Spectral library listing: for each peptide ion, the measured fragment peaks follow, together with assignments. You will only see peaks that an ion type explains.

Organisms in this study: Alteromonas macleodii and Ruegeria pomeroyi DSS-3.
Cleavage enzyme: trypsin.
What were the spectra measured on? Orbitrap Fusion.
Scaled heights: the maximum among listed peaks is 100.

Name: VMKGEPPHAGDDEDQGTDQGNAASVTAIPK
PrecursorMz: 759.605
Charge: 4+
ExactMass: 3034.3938
|m/z (Th)|RA|ion|
|:-:|:-:|:-:|
|159.076|6|GT internal|
|172.071|5|GN internal|
|186.087|7|QG internal|
|203.121|27|a2+|
|217.082|5|TD internal|
|226.154|12|y2-H2O+|
|231.116|8|b2+|
|243.110|5|GNA internal|
|244.093|16|DQ internal|
|244.165|100|y2+|
|260.143|7|MK internal|
|297.157|5|KGE-H2O internal|
|315.166|10|KGE internal|
|357.249|11|y3+|
|359.190|13|ASVT internal|
|412.220|12|KGEP internal|
|428.289|5|y4+|
|529.334|14|y5+|
|545.275|23|b5+|
|617.779|9|b12++|
|628.401|9|y6+|
|682.299|12|b13++|
|715.434|29|y7+|
|730.808|5|b14-H2O++|
|739.815|14|b14++|
|750.649|8|b22+++|
|786.471|30|y8+|
|803.845|12|b15++|
|832.355|9|b16++|
|857.510|14|y9+|
|940.389|8|b18++|
|971.555|8|y10+|
|1028.574|16|y11+|
Conf.: 0.99